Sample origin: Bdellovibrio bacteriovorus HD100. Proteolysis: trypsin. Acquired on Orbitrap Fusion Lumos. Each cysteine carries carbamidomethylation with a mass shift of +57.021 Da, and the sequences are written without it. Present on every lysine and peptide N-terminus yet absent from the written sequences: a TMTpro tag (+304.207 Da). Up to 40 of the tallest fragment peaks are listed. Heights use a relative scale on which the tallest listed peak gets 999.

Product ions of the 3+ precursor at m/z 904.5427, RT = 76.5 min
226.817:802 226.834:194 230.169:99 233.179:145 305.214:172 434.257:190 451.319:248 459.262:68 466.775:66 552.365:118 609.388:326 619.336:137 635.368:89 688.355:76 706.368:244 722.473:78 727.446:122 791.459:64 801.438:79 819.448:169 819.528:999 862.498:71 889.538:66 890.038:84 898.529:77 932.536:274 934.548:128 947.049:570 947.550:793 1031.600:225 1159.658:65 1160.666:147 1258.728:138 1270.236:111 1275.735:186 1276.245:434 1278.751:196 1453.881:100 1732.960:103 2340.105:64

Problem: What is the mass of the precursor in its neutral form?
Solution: 2710.606 Da = 3 × (m/z − 1.00728).

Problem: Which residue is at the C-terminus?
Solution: Lysine (K)

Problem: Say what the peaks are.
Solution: y1 +K = 451.319, y2 +T = 552.365, y3 +G = 609.388, y4 +L = 722.473, y5 +P = 819.528, y6 +D = 934.548, y8 +SK = 1453.881, y8++ = 727.446, b1 +E = 434.257, b3 +GQ = 619.336, b4 +S = 706.368, b5 +I = 819.448, b6 +L = 932.536, b7 +V = 1031.600, b8 +Q = 1159.658, b9 +V = 1258.728, b11++ +SK = 889.538, b12++ +D = 947.049, y6-NH3++ = 459.262, b4-H2O = 688.355, b5-H2O = 801.438, a5 = 791.459, precursor-H2O+++ = 898.529, int SKD = 635.368, tag ion = 305.214, b11++ isotope = 890.038, b12++ isotope = 947.550

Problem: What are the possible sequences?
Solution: EGQSILVQVSKDPLGTK
Confidence: 0.99

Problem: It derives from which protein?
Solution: Ribonuclease G (cafA, Q6MGS1), residues 114 to 130.